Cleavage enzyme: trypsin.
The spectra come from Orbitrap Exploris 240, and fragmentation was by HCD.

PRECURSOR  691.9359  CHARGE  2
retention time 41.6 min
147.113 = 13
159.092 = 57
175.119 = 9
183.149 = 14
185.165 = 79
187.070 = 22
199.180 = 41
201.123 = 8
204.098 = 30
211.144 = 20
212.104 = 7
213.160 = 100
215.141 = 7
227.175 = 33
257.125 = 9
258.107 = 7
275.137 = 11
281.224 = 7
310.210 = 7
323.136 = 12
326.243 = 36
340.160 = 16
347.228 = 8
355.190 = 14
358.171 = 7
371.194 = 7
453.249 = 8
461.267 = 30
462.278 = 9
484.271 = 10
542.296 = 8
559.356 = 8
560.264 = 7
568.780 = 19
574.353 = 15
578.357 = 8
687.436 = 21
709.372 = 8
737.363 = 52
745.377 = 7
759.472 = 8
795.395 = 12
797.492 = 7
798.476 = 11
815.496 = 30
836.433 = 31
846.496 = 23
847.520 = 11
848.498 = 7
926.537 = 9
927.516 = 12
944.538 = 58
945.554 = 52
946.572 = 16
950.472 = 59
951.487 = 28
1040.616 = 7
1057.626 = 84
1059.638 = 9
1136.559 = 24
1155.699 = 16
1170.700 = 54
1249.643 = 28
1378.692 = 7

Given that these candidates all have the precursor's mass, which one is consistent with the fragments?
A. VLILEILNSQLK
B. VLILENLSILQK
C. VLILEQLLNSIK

Candidate C.

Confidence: 99%
Annotation: 147.113 (y1) | 185.165 (a2) | 199.180 (internal LI-CO) | 201.123 (internal SI) | 213.160 (b2) | 227.175 (internal LI) | 258.107 (internal EQ) | 326.243 (b3) | 347.228 (y3) | 371.194 (internal LEQ) | 461.267 (y4) | 484.271 (internal ILEQ) | 574.353 (y5) | 687.436 (y6) | 797.492 (y7-H2O) | 798.476 (y7-NH3) | 815.496 (y7) | 926.537 (y8-H2O) | 927.516 (y8-NH3) | 944.538 (y8) | 1057.626 (y9) | 1170.700 (y10)